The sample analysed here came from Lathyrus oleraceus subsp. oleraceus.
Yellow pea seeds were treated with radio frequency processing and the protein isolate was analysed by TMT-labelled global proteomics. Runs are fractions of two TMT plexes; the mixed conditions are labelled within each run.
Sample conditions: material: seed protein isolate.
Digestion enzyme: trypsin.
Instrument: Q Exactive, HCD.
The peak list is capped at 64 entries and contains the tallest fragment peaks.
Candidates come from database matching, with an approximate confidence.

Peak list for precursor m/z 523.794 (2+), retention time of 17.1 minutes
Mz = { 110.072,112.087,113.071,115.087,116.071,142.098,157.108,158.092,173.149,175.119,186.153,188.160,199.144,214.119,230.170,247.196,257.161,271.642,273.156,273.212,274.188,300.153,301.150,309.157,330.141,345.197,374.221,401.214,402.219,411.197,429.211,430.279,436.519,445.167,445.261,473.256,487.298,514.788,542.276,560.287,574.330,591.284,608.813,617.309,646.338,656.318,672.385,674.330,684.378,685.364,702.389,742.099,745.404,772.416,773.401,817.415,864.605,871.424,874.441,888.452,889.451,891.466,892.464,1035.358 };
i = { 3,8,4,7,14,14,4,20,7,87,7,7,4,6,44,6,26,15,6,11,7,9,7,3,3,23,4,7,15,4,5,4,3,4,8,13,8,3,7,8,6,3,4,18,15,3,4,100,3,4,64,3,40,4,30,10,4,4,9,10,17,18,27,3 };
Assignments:
y(1)	175.12
y(2)	274.19
y(4)	430.28
y(5)	487.30
y(6)	574.33
y(8)	702.39
b(1)	345.20
b(2)	402.22
b(3)	473.26
b(4)	560.29
b(5)	617.31
b(6)	674.33
b(7)	773.40
y(1)-H2O	157.11
y(1)-NH3	158.09
y(2)-NH3	257.16
y(8)-H2O	684.38
y(8)-NH3	685.36
b(4)-H2O	542.28
b(6)-H2O	656.32
a(2)	374.22
a(3)	445.26
a(6)	646.34
a(7)	745.40
precursor-H2O 2+	514.79
int. VV	199.14
int. GGV	214.12
int. SGGV	301.15
immonium R-NH3	112.09
tag ion	230.17
Assignment: (tmt)-DGASGGVVR
ID confidence: 0.99
Modifications: a TMT 6/10/11-plex tag on the N-terminus; Calculated monoisotopic mass: 1045.5719 Da; Matched intensity: 70%; Backbone bonds with an ion: 8 of 8; Taxon: Pisum sativum; Order not fixed by the main ion series: none